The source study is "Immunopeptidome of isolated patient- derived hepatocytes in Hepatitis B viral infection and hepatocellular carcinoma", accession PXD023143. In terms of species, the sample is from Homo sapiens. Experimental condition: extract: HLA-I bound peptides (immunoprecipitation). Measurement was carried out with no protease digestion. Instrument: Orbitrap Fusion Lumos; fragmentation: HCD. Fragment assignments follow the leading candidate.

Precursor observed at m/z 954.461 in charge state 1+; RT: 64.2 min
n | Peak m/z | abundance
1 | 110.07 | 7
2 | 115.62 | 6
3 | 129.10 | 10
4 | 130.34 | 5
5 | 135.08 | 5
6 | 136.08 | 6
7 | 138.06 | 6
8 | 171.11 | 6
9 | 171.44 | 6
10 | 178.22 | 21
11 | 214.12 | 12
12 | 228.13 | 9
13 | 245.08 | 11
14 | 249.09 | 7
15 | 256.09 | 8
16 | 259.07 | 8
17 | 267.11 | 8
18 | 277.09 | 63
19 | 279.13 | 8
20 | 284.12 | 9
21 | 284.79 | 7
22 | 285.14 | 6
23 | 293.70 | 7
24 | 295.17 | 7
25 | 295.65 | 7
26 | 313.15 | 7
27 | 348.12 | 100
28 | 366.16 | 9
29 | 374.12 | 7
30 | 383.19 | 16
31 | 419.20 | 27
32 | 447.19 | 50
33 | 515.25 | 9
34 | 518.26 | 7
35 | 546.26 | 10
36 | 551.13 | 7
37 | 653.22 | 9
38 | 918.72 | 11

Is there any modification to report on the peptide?
Yes, report oxidation on M1.

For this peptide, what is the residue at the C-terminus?
Tyrosine, written Y.

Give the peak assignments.
b(3)+ = 348.12, b(2)+ = 277.09, b(4)+ = 447.19, a(4)+ = 419.20, b(4)-CH4SO+ = 383.19, internal VN = 214.12, b(5)+ = 546.26, b(3)-CH4SO+ = 284.12, internal NL = 228.13, a(5)+ = 518.26, y(2)+ = 295.17, a(2)+ = 249.09, internal AV = 171.11, immonium Y = 136.08

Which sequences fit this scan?
1. M[Oxidation]EAVVNLY, near certain

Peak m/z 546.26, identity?
At m/z 546.26 the ion is b(5)+, which denotes the first 5 residues (MEAVV), charge 1+.

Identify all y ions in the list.
y2.

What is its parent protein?
Very long chain fatty acid elongase 1 (ELOVL1, Q9BW60), residues 1 to 8.